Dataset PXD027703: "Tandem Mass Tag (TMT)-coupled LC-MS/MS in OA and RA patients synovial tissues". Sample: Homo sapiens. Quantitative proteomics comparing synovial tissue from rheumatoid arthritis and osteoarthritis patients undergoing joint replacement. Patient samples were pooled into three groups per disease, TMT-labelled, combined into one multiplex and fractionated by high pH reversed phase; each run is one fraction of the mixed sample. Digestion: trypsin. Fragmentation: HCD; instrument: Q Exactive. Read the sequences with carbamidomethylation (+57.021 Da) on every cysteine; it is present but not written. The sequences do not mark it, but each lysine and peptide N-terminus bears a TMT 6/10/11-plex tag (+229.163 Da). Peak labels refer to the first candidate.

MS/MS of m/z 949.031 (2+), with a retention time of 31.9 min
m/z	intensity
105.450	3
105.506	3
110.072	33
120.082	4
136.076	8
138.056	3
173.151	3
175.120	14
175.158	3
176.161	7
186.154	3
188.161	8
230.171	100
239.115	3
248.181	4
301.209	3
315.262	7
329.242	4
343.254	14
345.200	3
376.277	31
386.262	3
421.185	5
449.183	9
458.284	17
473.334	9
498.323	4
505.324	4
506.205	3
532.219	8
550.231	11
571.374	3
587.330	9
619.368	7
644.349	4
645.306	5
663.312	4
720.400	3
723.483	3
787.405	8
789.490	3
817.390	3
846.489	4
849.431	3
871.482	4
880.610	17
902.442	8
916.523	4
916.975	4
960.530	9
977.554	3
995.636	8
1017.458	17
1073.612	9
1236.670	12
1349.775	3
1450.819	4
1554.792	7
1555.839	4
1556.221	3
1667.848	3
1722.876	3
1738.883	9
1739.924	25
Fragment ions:
mz,ion
120.082,immonium F
230.171,whole tag
315.262,a1
343.254,b1
376.277,y1
458.284,b2
587.330,b3
720.400,y8 2+
787.405,b5
880.610,y3
902.442,b6
995.636,y4
1017.458,b7
1554.792,y9
Candidate: LDEAEDDFKK
P(correct): 0.99
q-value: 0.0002
Protein's organism: Homo sapiens
Precursor neutral mass: 1896.047 Da